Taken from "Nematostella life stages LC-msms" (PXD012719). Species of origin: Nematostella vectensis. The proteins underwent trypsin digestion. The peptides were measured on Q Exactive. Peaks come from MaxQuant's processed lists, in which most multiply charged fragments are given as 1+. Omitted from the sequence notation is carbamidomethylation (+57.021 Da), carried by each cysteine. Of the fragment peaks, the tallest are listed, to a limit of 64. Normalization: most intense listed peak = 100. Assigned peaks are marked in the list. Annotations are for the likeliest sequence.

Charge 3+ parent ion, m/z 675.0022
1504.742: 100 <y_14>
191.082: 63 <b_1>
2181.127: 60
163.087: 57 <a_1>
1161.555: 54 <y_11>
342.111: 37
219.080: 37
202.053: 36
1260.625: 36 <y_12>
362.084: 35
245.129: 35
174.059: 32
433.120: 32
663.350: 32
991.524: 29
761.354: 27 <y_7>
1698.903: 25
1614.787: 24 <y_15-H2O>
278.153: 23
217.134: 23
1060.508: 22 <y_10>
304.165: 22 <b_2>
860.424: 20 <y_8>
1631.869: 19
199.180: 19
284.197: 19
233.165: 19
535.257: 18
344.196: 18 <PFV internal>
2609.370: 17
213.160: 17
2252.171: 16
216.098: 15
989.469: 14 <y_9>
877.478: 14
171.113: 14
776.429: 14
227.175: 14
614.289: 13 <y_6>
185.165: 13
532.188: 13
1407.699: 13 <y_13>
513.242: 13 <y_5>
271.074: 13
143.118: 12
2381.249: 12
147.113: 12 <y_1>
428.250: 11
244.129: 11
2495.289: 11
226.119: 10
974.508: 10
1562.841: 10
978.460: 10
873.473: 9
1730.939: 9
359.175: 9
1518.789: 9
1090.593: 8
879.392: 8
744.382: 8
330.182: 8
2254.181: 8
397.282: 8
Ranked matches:
  [Carbamyl]-FLSQPFVTAEVFTGHDGK [90%]
Molecular formula: C93H135N23O28
Share of listed intensity explained: 37%
Cleavages seen: 13 of 17
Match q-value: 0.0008
Precursor neutral mass: 2021.985 Da
Residues whose order the peaks leave open: S3-Q4, G14-G17